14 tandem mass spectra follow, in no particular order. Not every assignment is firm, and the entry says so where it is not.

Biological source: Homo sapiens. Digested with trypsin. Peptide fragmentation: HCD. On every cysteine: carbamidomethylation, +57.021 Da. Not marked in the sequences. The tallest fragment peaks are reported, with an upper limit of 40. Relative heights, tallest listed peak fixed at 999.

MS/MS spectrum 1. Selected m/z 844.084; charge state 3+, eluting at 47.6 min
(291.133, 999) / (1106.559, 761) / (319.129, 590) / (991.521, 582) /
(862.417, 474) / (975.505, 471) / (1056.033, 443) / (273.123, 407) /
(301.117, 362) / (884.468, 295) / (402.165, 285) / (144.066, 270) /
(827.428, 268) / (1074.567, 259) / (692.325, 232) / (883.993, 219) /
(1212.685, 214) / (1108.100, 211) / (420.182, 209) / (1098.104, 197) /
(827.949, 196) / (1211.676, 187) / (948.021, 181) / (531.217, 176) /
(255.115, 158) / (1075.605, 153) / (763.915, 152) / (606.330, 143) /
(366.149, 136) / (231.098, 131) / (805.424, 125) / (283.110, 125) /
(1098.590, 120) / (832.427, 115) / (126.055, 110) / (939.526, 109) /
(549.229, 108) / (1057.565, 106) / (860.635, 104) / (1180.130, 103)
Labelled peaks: 291.133 [a2], 1106.559 [y20^2+], 319.129 [b2], 991.521 [y18^2+], 862.417 [y8], 975.505 [y9], 1056.033 [y19^2+], 301.117 [b2-18], 402.165 [b3-18], 144.066 [a1], 827.428 [y15^2+], 1074.567 [y10], 692.325 [y6], 420.182 [b3], 531.217 [b4-18], 606.330 [y11^2+], 231.098 [int TE], 549.229 [b4], 1057.565 [y10-17]
Candidate: [+42.0106]-EFTESQLQEGKHVIGLQMGSNR (strong)
PTMs: acetylation on the N-terminus
Elemental formula: C107H172N32O37S
Observed mass: 2529.230 Da

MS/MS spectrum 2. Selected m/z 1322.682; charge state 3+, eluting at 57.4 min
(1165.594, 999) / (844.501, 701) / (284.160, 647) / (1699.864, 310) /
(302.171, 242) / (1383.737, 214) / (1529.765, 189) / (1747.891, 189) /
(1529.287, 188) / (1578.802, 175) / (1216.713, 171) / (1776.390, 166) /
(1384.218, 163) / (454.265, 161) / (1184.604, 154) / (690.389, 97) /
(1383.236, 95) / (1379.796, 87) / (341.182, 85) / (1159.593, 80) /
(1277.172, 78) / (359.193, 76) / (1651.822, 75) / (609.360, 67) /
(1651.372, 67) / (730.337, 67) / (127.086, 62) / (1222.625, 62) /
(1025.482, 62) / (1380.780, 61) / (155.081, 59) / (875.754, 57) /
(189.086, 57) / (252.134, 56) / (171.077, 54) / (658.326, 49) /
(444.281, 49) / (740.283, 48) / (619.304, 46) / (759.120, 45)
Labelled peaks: 844.501 [y7], 284.160 [b3-18], 302.171 [b3], 1383.737 [y24^2+ 13C], 1747.891 [y31^2+], 1529.287 [y26^2+], 1578.802 [y27^2+], 1216.713 [y10], 1776.390 [y32^2+], 454.265 [b5-18], 690.389 [y11^2+], 1383.236 [y24^2+], 1379.796 [y11], 341.182 [int PGSV], 1651.822 [y14-17], 127.086 [int GP-28], 155.081 [int GP], 189.086 [b2], 252.134 [int GPP], 171.077 [b2-18]
Candidate: STILGPPGSVYEGGVFFLDITFSSDYPFKPPKVTFR (strong)
PTMs: none
Elemental formula: C190H277N41O52
Observed mass: 3965.024 Da

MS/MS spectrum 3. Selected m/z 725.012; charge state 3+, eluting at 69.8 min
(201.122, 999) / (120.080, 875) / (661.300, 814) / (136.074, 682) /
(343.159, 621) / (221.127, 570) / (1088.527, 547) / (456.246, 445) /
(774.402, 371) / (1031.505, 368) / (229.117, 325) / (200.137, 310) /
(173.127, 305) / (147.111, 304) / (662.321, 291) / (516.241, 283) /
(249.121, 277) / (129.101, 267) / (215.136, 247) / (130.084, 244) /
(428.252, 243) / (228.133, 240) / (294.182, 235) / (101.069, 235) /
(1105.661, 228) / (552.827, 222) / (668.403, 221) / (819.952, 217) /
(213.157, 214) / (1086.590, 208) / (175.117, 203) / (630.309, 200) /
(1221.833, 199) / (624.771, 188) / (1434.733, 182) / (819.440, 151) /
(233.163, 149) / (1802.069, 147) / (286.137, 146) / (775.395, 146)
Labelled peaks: 201.122 [a2], 661.300 [y5], 343.159 [b4], 456.246 [b5], 774.402 [y6], 229.117 [b2], 516.241 [y8^2+], 428.252 [a5], 228.133 [int LGG], 101.069 [imm. Q], 668.403 [b7], 175.117 [y1], 624.771 [y10^2+], 286.137 [b3]
Candidate: DLGGIVLANACGPCIGQWDR with an M+1 precursor (moderate); or DLGGIVLAN[+0.9840]ACGPCIGQWDR (very weak)
Either deamidation, or the instrument picked a heavier isotope.
Observed mass: 2172.014 Da (M+1 peak)

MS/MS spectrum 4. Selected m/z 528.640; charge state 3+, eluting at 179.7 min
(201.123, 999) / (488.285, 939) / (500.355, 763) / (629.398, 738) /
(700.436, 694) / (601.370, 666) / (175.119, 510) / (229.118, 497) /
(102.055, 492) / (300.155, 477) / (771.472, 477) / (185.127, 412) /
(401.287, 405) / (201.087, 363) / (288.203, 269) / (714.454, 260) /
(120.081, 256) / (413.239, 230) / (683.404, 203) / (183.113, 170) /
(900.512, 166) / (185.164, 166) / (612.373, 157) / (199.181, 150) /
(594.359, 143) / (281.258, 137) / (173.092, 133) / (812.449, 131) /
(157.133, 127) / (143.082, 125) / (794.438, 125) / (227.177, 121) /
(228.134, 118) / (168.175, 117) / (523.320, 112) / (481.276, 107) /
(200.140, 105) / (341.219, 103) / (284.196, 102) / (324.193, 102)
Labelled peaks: 201.123 [int LS], 500.355 [y4], 629.398 [y5], 700.436 [y6], 175.119 [y1], 229.118 [int EV], 102.055 [imm. E], 300.155 [int AEV], 771.472 [y7], 401.287 [y3], 201.087 [int AE], 288.203 [y2], 413.239 [int AEVI], 683.404 [b7], 183.113 [int LS-18], 900.512 [y8], 612.373 [b6], 199.181 [int LL-28], 594.359 [b6-18], 173.092 [int AE-28], 812.449 [b8], 143.082 [int AA], 794.438 [b8-18], 227.177 [int LL], 228.134 [b2], 523.320 [b5-18], 200.140 [a2], 341.219 [b3], 324.193 [b3-17]
Candidate: QVLLSAAEAAEVILR with an M+1 precursor (strong)
PTMs: none
Elemental formula: C70H123N19O22
Observed mass: 1582.898 Da (M+1 peak)

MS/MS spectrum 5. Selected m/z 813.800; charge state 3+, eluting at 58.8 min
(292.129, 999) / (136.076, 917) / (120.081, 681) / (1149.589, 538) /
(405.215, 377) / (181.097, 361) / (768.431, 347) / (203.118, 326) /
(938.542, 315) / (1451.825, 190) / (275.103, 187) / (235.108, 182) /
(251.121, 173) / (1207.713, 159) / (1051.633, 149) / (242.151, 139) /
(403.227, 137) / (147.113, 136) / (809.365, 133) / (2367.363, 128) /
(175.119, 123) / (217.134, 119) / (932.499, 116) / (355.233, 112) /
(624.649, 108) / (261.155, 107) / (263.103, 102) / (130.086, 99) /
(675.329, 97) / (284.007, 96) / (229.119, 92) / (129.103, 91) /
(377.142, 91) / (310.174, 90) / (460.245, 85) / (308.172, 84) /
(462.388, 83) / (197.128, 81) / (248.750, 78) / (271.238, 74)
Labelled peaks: 292.129 [b2], 136.076 [imm. Y], 120.081 [imm. F], 405.215 [b3], 938.542 [y8], 1451.825 [y13], 275.103 [b2-17], 1207.713 [y11], 1051.633 [y9], 242.151 [int QL], 147.113 [y1], 355.233 [int QLL], 261.155 [y2], 130.086 [y1-17], 229.119 [int VE], 129.103 [y1-18]
Candidate: YQLLQLVEPFGVISNHLILNK with an M+1 precursor (strong)
PTMs: none
Elemental formula: C115H184N28O30
Observed mass: 2438.378 Da (M+1 peak)

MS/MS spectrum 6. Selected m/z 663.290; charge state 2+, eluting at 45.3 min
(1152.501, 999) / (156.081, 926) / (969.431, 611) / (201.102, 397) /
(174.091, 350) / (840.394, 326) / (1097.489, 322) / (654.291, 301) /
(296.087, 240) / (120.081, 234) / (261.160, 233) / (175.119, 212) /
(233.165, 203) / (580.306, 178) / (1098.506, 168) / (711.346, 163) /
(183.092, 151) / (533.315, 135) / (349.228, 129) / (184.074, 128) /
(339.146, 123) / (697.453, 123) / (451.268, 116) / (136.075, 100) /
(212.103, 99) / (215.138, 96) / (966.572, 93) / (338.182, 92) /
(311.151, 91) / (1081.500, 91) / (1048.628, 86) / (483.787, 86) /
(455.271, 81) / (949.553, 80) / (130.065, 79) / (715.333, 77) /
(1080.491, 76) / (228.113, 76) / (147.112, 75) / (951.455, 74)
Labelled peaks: 969.431 [y7], 201.102 [a1], 840.394 [y6], 1097.489 [y8], 654.291 [parent-18^2+], 175.119 [y1], 580.306 [y4], 711.346 [y5], 339.146 [b2-18], 451.268 [y3], 136.075 [imm. Y], 338.182 [y2]
Candidate: [+42.0106]-WQEEMELYR (strong)
PTMs: acetylation on the N-terminus
Elemental formula: C59H84N14O19S
Observed mass: 1324.565 Da

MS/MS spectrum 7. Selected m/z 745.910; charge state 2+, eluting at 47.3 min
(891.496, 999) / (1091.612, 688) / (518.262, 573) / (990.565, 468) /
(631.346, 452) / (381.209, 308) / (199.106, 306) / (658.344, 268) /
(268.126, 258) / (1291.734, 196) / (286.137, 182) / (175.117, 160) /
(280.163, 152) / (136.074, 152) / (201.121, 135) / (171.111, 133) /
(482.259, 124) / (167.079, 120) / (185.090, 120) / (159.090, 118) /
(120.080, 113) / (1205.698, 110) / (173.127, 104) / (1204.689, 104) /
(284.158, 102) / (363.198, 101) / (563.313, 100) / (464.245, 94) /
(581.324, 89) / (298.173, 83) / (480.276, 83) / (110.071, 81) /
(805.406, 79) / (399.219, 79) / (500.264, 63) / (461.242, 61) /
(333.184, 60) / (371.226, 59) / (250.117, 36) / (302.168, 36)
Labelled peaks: 891.496 [y8], 1091.612 [y10], 518.262 [y5], 990.565 [y9], 631.346 [y6], 381.209 [b4-18], 199.106 [b2], 268.126 [b3-18], 1291.734 [y12], 286.137 [b3], 175.117 [y1], 280.163 [int PSL-18], 201.121 [int SL], 171.111 [a2], 482.259 [b5-18], 167.079 [int PS-18], 185.090 [int PS], 120.080 [imm. F], 1205.698 [y11 13C], 173.127 [int SL-28], 1204.689 [y11], 284.158 [int SLT-18], 581.324 [b6-18], 298.173 [int PSL], 399.219 [b4], 500.264 [b5], 461.242 [y4], 333.184 [y3], 371.226 [a4], 302.168 [int SLT]
Candidate: TPSLTVFLLGQSAR with an M+1 precursor (strong)
PTMs: none
Elemental formula: C67H112N18O20
Observed mass: 1489.805 Da (M+1 peak)

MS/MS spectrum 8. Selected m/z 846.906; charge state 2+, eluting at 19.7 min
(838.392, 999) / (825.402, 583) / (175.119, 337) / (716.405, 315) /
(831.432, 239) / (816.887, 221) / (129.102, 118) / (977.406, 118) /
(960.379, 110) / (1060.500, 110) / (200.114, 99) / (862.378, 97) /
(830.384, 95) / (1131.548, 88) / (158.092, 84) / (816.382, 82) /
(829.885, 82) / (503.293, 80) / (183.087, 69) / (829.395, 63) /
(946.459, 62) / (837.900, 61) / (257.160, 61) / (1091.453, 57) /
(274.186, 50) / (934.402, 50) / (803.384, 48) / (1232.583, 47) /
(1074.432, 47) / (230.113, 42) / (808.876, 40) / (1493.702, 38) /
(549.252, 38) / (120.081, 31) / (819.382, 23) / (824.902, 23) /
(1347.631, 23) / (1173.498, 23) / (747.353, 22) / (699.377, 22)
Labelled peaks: 838.392 [parent-17^2+], 175.119 [y1], 716.405 [y6], 831.432 [y7], 977.406 [b8], 960.379 [b8-17], 1060.500 [y9], 200.114 [b1], 862.378 [b7], 1131.548 [y10], 158.092 [y1-17], 503.293 [y4], 946.459 [y8], 837.900 [parent-18^2+], 257.160 [y2-17], 1091.453 [b9], 274.186 [y2], 1232.583 [y11], 1074.432 [b9-17], 230.113 [int TQ], 1493.702 [y13], 120.081 [imm. F], 1173.498 [b10-17], 747.353 [b6], 699.377 [y6-17]
Candidate: [+43.0058]-RFNTANDDNVTQVR (very strong)
PTMs: carbamylation on the N-terminus
Elemental formula: C68H109N25O26
Observed mass: 1691.797 Da

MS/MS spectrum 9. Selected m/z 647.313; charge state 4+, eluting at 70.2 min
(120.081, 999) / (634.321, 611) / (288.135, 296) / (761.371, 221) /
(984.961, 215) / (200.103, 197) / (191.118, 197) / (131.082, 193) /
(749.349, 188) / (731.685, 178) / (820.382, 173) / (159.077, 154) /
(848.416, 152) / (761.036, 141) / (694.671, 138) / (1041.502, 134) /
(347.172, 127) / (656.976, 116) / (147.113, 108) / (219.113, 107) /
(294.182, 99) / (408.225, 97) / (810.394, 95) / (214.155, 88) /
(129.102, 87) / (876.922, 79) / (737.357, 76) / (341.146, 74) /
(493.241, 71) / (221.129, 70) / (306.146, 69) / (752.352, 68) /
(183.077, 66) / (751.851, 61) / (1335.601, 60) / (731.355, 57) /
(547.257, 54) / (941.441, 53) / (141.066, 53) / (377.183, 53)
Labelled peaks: 120.081 [imm. F], 634.321 [y5], 288.135 [b3-18], 761.371 [y19^3+ 13C], 191.118 [int FA-28], 131.082 [a2], 749.349 [y6], 159.077 [b2], 848.416 [y7], 761.036 [y19^3+], 147.113 [y1], 219.113 [int FA], 294.182 [y2], 408.225 [y3], 129.102 [y1-18], 737.357 [y18^3+], 341.146 [int PEN], 493.241 [y8^2+], 306.146 [b3], 141.066 [b2-18], 377.183 [b4]
Candidate: GTFAQ[+0.9840]LSELHCDKLHVDPENFK (strong)
PTMs: deamidation on Q5
Elemental formula: C114H172N30O37S
Observed mass: 2585.223 Da

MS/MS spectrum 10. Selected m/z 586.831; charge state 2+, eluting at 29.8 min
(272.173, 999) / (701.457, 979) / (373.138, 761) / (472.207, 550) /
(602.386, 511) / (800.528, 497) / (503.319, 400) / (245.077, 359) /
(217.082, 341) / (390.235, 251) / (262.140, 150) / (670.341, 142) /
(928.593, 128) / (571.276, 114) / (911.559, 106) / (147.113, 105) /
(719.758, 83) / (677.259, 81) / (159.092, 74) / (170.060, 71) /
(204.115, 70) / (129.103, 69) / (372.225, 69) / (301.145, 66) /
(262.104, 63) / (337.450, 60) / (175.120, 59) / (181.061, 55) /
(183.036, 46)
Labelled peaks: 701.457 [y6], 373.138 [b3], 472.207 [b4], 602.386 [y5], 800.528 [y7], 503.319 [y4], 245.077 [b2], 217.082 [a2], 390.235 [y3], 262.140 [y2], 670.341 [b6], 928.593 [y8], 571.276 [b5], 911.559 [y8-17], 147.113 [y1], 129.103 [y1-18], 372.225 [y3-18]
Candidate: DEQVVVIKDK (very strong)
PTMs: none
Elemental formula: C51H89N13O18
Observed mass: 1171.647 Da

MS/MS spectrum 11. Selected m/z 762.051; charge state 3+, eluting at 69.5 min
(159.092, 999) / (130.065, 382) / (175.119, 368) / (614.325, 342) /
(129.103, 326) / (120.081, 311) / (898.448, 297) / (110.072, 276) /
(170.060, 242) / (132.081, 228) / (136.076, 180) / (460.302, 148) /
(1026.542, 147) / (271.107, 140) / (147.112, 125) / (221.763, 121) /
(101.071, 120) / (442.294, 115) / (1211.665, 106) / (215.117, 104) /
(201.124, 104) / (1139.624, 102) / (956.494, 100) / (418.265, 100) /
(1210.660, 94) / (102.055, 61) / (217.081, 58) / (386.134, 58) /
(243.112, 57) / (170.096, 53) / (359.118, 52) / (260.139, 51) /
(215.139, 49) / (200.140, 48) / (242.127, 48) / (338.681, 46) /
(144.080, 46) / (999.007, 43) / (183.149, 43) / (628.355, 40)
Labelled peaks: 159.092 [imm. W], 175.119 [y1], 614.325 [y5], 120.081 [imm. F], 898.448 [y7], 110.072 [imm. H], 1026.542 [y8], 1211.665 [y10 13C], 201.124 [int TV], 1139.624 [y9], 1210.660 [y10], 102.055 [imm. E], 217.081 [int TD], 359.118 [int DEN], 260.139 [a2], 999.007 [y17^2+]
Candidate: WTDENIDTVALKHFPNIDR (strong)
PTMs: none
Elemental formula: C102H154N28O32
Observed mass: 2283.131 Da

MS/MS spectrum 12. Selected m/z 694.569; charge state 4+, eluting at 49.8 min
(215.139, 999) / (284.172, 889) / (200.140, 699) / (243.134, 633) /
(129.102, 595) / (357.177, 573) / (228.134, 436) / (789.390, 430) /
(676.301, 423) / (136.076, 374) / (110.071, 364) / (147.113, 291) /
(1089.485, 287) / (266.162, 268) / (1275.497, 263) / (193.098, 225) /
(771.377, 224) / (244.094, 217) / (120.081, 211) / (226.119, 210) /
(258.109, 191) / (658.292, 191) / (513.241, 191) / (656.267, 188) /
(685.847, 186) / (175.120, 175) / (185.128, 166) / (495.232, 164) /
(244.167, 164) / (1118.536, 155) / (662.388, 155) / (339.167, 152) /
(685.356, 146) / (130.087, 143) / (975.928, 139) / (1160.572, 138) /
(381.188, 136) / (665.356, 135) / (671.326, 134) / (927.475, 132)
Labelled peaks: 215.139 [a2], 284.172 [y2], 200.140 [int NL-28], 243.134 [b2], 129.102 [y1-18], 357.177 [b3], 228.134 [int NL], 789.390 [y6], 676.301 [y5], 136.076 [imm. Y], 110.071 [imm. H], 147.113 [y1], 266.162 [y2-18], 244.094 [int EN], 513.241 [y4], 656.267 [int PEHEY], 495.232 [y4-18], 339.167 [b3-18], 130.087 [y1-17], 975.928 [y15^2+], 381.188 [y3-18]
Candidate: LENLEPEHEYKCDSEILYNN[+0.9840]HK (weak); or LENLEPEHEYKCDSEILYN[+0.9840]NHK (weak)
Positional isomers that this scan does not fully resolve.
Observed mass: 2774.247 Da

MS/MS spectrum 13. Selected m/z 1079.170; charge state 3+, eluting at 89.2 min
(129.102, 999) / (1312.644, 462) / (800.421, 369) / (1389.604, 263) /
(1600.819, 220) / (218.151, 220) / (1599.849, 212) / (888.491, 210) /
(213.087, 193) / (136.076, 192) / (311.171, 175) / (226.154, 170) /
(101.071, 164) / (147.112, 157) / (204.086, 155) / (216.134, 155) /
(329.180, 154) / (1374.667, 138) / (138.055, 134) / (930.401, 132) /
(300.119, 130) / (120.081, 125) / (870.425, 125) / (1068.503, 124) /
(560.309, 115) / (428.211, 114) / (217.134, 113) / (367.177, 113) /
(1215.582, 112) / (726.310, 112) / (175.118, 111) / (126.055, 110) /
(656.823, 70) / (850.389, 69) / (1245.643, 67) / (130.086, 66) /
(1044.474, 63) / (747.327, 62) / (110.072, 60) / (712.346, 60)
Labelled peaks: 129.102 [y1-18], 1312.644 [y11], 218.151 [y2], 136.076 [imm. Y], 101.071 [imm. Q], 147.112 [y1], 329.180 [y3-18], 300.119 [int PDS], 120.081 [imm. F], 870.425 [y15^2+], 1068.503 [y9], 428.211 [int PDSK], 1215.582 [y10], 656.823 [y11^2+], 850.389 [y7-18], 130.086 [y1-17], 712.346 [y12-17^2+]
Candidate: [+42.0106]-CKLEEMGFKDTDPDSKPFSLQETYEAK (weak)
Observed mass: 3234.488 Da

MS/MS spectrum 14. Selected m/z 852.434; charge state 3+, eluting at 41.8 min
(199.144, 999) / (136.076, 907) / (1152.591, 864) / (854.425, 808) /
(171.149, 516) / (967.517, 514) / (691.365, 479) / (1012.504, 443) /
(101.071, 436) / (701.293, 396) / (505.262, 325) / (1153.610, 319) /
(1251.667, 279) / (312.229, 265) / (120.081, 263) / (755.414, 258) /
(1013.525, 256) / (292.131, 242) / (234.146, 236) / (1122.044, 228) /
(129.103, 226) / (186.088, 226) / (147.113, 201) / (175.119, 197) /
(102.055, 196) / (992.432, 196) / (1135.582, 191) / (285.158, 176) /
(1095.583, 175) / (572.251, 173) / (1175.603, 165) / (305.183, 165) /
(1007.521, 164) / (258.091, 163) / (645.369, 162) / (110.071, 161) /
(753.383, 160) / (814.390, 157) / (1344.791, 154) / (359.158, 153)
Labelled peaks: 199.144 [b2], 136.076 [imm. Y], 1152.591 [y11], 854.425 [y8], 171.149 [a2], 967.517 [y9], 691.365 [y7], 1012.504 [b9], 101.071 [imm. Q], 701.293 [int PCSVQE], 505.262 [y5], 1251.667 [y12], 312.229 [b3], 755.414 [b7], 292.131 [int YQ], 234.146 [y2], 1122.044 [y20^2+], 129.103 [y1-18], 186.088 [int GQ], 147.113 [y1], 102.055 [imm. E], 1135.582 [y11-17], 285.158 [int QVG], 1095.583 [y10], 572.251 [int PCSVQ], 305.183 [y3], 258.091 [int PC], 359.158 [int AEAS]
Candidate: VVLPCSVQEYQVGQLYSVAEASK with an M+1 precursor (strong)
PTMs: only the fixed ones
Elemental formula: C113H180N28O37S
Observed mass: 2554.280 Da (M+1 peak)